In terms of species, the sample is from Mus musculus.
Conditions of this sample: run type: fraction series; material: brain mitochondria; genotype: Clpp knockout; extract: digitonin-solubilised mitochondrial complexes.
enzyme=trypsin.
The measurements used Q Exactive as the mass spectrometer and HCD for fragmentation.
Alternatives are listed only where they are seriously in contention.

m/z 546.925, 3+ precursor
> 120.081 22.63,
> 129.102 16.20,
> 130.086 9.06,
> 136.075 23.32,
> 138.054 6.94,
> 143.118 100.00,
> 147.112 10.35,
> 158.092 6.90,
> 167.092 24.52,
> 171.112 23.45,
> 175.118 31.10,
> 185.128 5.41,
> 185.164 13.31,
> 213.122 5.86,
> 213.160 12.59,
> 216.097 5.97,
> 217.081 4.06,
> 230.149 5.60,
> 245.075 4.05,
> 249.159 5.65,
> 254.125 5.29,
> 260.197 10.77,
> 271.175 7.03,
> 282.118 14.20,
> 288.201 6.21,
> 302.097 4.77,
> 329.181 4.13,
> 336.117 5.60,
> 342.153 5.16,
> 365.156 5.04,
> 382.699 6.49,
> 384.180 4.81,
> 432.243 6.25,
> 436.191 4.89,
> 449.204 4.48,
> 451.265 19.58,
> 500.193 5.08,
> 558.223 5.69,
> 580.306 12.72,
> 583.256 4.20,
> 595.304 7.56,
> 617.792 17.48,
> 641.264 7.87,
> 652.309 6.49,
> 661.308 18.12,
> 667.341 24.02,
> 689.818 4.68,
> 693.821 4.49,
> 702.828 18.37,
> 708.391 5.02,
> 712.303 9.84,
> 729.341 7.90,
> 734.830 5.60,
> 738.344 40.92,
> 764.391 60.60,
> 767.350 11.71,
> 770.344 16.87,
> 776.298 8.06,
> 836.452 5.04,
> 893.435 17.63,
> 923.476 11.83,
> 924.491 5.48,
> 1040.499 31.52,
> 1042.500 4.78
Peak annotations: [(143.118, "a2"), (764.391, "y6"), (738.344, "y12-CH4SO^2"), (1040.499, "y8"), (175.118, "y1"), (667.341, "y5"), (171.112, "b2"), (136.075, "immonium Y"), (120.081, "immonium F"), (451.265, "y3"), (702.828, "y11-CH4SO^2"), (661.308, "y10^2"), (893.435, "y7"), (617.792, "y9^2"), (770.344, "y12^2"), (282.118, "SH(+57.02) internal"), (580.306, "y4"), (271.175, "y2-NH3"), (158.092, "y1-NH3"), (382.699, "y6^2"), (652.309, "y10-H2O^2"), (288.201, "y2"), (734.830, "y11^2"), (254.125, "SH(+57.02)-CO internal"), (342.153, "H(+57.02)F internal"), (500.193, "AM(+15.99)SH(+57.02) internal"), (217.081, "SE internal")]
Top hit: VAM(+15.99)SH(+57.02)FEPSEYIR
Posterior probability: 0.90
Mods: oxidation on M3 and carbamidomethylation on H5
Elemental formula: C72H107N19O23S
Share of listed intensity explained: 66%
Bonds covered: 12 of 12
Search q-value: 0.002
Protein: Aconitate hydratase, mitochondrial (Aco2, Q99KI0)
Protein's organism: Mus musculus
Measured neutral mass: 1637.753 Da